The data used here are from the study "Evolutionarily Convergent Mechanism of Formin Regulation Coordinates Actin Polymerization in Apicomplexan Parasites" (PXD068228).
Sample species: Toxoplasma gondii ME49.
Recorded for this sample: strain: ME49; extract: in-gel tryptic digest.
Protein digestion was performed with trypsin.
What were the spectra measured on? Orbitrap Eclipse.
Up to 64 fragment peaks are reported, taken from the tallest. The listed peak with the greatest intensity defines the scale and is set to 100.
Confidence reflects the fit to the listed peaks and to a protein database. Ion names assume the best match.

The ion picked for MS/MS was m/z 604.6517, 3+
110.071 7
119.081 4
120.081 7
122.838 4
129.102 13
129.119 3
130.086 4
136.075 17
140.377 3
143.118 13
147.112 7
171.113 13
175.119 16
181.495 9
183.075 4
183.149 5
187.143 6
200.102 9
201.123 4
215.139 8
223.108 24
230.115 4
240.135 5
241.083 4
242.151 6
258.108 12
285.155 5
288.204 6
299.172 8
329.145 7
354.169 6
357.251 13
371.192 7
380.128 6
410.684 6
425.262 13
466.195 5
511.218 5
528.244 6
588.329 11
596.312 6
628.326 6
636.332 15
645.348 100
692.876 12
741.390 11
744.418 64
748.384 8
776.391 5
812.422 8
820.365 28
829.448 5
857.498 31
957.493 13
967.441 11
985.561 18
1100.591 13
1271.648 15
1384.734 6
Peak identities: 175.119 y1 +R, 288.204 y2 +I, 425.262 y3 +H, 588.329 y4 +Y, 645.348 y5 +G, 744.418 y6 +V, 857.498 y7 +L, 985.561 y8 +Q, 1100.591 y9 +D, 1271.648 y11 +GN, 636.332 y11^2, 1384.734 y12 +L, 692.876 y12^2, 171.113 b2 +VA, 299.172 b3 +Q, 628.326 y5-NH3, 748.384 y13-H2O^2, 812.422 y14-H2O^2, 143.118 a2, 200.102 int. AQ, 230.115 int. QE-CO, 242.151 int. QL, 258.108 int. QE, 285.155 int. LGN, 329.145 int. AQE, 371.192 int. QEL, 110.071 Imm-H, 136.075 Imm-Y
Peptide candidates: {"VAQELGNDQLVGYHIR": "99%"}
Calculated monoisotopic mass: 1810.9326 Da; Precursor error: +0.4 ppm; Intensity explained: 65%; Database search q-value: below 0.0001; Residues the ladder does not order: V1-A2, G6-N7